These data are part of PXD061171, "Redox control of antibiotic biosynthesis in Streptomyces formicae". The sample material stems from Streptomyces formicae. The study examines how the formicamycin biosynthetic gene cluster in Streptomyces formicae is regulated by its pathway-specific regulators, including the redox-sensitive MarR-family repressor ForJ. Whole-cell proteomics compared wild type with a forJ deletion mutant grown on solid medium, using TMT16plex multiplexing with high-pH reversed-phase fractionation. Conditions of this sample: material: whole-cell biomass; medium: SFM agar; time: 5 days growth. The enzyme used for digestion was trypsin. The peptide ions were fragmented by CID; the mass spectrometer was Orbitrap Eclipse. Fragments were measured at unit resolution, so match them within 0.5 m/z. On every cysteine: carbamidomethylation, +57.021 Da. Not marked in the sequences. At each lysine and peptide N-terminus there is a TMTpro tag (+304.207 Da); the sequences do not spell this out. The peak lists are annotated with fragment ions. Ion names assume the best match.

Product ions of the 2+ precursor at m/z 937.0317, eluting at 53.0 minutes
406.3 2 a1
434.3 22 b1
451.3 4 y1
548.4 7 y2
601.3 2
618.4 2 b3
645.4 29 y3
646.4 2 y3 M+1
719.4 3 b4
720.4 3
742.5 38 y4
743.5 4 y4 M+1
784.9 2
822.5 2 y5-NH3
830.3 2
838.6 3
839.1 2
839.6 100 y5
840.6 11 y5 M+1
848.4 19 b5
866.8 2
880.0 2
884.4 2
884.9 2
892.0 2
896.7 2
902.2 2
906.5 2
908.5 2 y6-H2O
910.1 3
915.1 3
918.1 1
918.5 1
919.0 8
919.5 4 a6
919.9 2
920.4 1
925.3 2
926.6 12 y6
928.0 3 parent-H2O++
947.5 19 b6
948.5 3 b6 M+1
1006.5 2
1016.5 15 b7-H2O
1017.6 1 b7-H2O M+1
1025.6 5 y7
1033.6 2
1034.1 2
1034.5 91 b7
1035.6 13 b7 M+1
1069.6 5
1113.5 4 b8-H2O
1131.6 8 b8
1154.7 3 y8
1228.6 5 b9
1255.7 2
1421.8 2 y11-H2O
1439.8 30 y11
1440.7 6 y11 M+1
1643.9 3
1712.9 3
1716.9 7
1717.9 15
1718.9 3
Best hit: EPSTEVSPPPPK
ID confidence: 99%
Theoretical neutral mass: 1872.0490 Da
Error: -0.1 ppm
Protein match: Forsythia cell detaching factor protein (KY5_6874c, A0A291QJY9)